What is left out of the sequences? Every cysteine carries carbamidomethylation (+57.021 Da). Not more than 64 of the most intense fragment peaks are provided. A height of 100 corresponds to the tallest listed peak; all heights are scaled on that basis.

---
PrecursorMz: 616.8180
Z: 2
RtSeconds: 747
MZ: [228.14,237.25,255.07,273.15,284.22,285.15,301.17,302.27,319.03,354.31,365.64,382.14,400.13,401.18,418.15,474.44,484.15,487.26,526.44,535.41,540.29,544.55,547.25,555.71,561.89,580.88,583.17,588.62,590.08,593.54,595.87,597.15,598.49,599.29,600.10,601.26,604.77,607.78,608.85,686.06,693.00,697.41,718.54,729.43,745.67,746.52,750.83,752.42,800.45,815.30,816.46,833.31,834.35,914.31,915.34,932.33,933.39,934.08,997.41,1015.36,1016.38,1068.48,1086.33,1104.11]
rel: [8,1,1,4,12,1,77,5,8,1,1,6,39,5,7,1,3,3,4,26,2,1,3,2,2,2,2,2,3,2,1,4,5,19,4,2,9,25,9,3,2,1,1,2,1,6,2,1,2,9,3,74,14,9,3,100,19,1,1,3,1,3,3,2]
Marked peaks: 273.15: a2; 301.17: b2; 319.03: y3; 382.14: b3-18; 400.13: b3; 418.15: y4; 487.26: b4; 535.41: y10(2+); 547.25: y5; 597.15: b5-18; 607.78: p-18(2+); 815.30: b7; 816.46: b7+i; 833.31: y8; 834.35: y8+i; 914.31: b8; 932.33: y9; 933.39: y9+i; 1015.36: b9; 1016.38: b9+i; 1068.48: b10-18; 1086.33: b10
Match: YHVSQAEVTAK (0.99)
Monoisotopic mass: 1231.6197 Da; Error: +1.4 ppm; Explained intensity: 76%; Bond coverage: 9 of 10; Taxon: Lactiplantibacillus plantarum; Order not fixed by the main ion series: Q5-A6

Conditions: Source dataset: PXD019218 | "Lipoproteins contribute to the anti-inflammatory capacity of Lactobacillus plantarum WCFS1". The analysed material came from Lactiplantibacillus plantarum WCFS1. Lactobacillus plantarum WCFS1 wild type and its lgt (prolipoprotein diacylglyceryl transferase) deletion mutant were compared by proteomics of culture supernatant proteins. The aim was to see how loss of lipoprotein acylation changes the secreted proteins, including release of lipoproteins. The sample: strain: WCFS1; material: culture supernatant proteins; medium: chemically defined medium; extract: TCA precipitation, SDS-PAGE gel slices; genotype: lgt deletion mutant; fraction: gel slice 5. Protein digestion was performed with trypsin. The instrument in this experiment was LTQ Orbitrap; ions were fragmented by CID. Fragment m/z values are accurate only to about 0.5.